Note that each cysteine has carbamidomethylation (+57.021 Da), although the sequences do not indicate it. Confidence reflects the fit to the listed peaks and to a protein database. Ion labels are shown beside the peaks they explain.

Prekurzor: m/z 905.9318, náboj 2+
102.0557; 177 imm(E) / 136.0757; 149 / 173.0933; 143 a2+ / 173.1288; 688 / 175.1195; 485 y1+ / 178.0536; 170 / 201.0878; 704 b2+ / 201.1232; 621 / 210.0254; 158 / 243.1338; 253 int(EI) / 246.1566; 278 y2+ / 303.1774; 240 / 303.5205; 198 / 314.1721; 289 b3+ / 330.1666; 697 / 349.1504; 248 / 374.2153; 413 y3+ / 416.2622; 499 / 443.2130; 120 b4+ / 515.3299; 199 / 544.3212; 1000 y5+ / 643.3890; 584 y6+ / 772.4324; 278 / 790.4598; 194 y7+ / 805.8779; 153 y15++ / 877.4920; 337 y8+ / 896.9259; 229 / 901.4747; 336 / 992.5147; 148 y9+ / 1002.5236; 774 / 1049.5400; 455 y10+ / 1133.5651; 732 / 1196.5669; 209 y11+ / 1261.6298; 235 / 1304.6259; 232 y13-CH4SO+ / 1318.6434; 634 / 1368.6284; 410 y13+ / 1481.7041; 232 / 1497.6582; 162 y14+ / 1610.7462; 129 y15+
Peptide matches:
- AEIEGDM[+15.9949]GDSFVGLQAR: 0.90
Mods: oxidation on M7; Elemental formula: C75H119N21O29S; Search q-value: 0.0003; Precursor neutral mass: 1809.849 Da; Residues the ladder does not order: A1-E2, G5-D6, G13-L14

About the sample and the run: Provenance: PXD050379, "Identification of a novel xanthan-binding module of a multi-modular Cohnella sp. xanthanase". The specimen is from Cohnella sp. The sample: strain: 56 VKM B-36720; genome: JAZDQE000000000; material: culture supernatant (secretome); extract: in-gel tryptic digest. The protease used was trypsin. Instrument: Q Exactive HF (fragmentation by HCD).